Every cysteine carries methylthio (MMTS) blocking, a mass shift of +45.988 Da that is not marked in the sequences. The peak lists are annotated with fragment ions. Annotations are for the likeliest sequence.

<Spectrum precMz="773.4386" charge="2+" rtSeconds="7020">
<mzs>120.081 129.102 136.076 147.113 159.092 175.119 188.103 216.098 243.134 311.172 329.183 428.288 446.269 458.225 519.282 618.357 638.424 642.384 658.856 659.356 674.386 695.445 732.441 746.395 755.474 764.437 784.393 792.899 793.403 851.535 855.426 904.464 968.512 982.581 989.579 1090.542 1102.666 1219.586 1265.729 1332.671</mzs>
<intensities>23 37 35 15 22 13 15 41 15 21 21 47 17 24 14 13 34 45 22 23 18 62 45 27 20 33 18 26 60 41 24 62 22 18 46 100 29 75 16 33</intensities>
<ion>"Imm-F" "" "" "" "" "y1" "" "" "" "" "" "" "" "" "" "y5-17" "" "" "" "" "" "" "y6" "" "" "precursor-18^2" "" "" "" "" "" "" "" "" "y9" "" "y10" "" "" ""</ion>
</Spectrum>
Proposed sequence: QESVLGSIPLLSFR (confidence 90%)
Molecular formula: C70H116N18O21
Monoisotopic mass: 1544.8562 Da
Precursor mass error: +4.1 ppm
Intensity explained: 16%
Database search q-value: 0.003
Organism: Rattus norvegicus
Measured neutral mass: 1544.863 Da
Order not fixed by the main ion series: Q1-V4, G6-I8, P9-F13

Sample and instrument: The sample is from Rattus norvegicus. Sample details: strain: BXH6 recombinant inbred; material: liver; genotype: wild type. Protease used: trypsin. Instrument and fragmentation method: Orbitrap Exploris 480, HCD.